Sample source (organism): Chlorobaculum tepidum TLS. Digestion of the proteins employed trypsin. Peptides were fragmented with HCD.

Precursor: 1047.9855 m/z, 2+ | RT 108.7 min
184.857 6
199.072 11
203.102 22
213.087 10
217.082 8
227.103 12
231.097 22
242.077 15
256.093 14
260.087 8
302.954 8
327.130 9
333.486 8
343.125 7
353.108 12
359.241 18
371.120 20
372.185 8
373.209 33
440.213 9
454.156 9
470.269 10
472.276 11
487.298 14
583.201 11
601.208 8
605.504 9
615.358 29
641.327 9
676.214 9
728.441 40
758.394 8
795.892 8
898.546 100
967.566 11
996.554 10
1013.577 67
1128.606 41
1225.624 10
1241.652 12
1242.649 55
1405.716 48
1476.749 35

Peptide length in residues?
19 residues long.

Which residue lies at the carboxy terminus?
R = arginine.

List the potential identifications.
TEDGSEAYNDN[+0.9840]GILQQAIR
Certainty: very high, 99%

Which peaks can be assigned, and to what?
mz,ion
898.546,y8+
1013.577,y9+
1242.649,y11+
1405.716,y12+
1128.606,y10+
728.441,y6+
1476.749,y13+
615.358,y5+
203.102,a2+
231.097,b2+
359.241,y3+
242.077,DGS-H2O internal
487.298,y4+
199.072,SE-H2O internal
213.087,b2-H2O+
996.554,y9-NH3+
470.269,y4-NH3+
1225.624,y11-NH3+
260.087,DGS internal
601.208,b6-H2O+
217.082,SE internal

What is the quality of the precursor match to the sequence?
Error +3.0 ppm vs. calculated m/z 1047.9824.

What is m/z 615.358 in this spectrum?
Identity of m/z 615.358: y5+ - the last 5 residues (QQAIR), charge 1+.

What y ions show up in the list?
y3, y4, y5, y6, y8, y9, y10, y11, y12 and y13.